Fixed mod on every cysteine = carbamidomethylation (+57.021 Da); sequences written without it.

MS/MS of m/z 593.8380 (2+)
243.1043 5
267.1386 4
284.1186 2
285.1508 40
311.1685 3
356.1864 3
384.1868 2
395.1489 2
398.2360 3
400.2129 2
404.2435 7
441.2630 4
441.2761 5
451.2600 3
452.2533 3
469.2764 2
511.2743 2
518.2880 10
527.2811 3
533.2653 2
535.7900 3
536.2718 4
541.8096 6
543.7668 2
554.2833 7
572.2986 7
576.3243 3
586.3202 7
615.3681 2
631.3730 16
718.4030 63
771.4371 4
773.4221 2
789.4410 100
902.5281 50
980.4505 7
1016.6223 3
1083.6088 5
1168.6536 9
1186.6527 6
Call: NGLLASLNSVAK
How sure: 0.99
Error: -8.7 ppm
Measured neutral mass: 1185.661 Da
Cleavage: one end was not made by the enzyme
Order not fixed by the main ion series: N1-L3, S9-K12
Assigned peaks:
789.44 → y8
718.40 → y7
902.53 → y9
285.15 → b3
631.37 → y6
518.29 → y5
404.24 → y4
441.28 → a5
771.44 → y8-H2O
267.14 → b3-H2O
398.24 → b4
451.26 → b5-H2O
469.28 → b5

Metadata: Proteins were proteolysed with trypsin.